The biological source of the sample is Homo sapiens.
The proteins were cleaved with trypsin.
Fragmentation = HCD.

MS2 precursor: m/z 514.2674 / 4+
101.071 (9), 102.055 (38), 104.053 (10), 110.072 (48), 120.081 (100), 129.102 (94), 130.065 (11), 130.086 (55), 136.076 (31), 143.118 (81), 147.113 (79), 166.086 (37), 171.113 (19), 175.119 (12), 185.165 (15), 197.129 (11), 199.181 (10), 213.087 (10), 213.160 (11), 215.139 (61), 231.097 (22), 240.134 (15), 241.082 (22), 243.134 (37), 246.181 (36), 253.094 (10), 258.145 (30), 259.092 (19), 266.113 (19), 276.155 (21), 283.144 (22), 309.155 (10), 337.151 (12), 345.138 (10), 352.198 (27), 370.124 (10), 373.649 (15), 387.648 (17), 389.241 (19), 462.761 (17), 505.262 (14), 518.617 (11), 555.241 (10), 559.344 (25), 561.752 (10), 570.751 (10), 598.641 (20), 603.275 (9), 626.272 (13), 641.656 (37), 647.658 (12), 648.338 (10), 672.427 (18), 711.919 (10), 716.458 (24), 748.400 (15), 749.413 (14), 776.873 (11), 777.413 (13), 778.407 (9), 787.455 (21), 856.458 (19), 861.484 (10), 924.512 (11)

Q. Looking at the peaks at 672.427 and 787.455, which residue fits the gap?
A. Measured gap 115.028 versus residue mass 115.027: a match to aspartate (D).

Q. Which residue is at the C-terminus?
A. K (lysine).

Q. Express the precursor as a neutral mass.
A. Computed: 2053.040 Da. Method: (m/z − 1.00728) × 4.

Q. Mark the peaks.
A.
147.113: y1 +K
276.155: y2 +E
389.241: y3 +I
559.344: y5 +GI
672.427: y6 +I
787.455: y7 +D
924.512: y8 +H
462.761: y8^2
777.413: y13^2
518.617: y13^3
647.658: y16^3 +EEE
243.134: b2 +LE
776.873: b13^2
129.102: y1-H2O
130.086: y1-NH3
258.145: y2-H2O
215.139: a2
101.071: immonium Q
102.055: immonium E
104.053: immonium M
110.072: immonium H

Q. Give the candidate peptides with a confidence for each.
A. LEEEMKQLEHDIGIIEK (prob. 99%)

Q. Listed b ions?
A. b2 and b13.

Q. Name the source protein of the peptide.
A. Enkurin (ENKUR, Q8TC29), residues 230 to 246.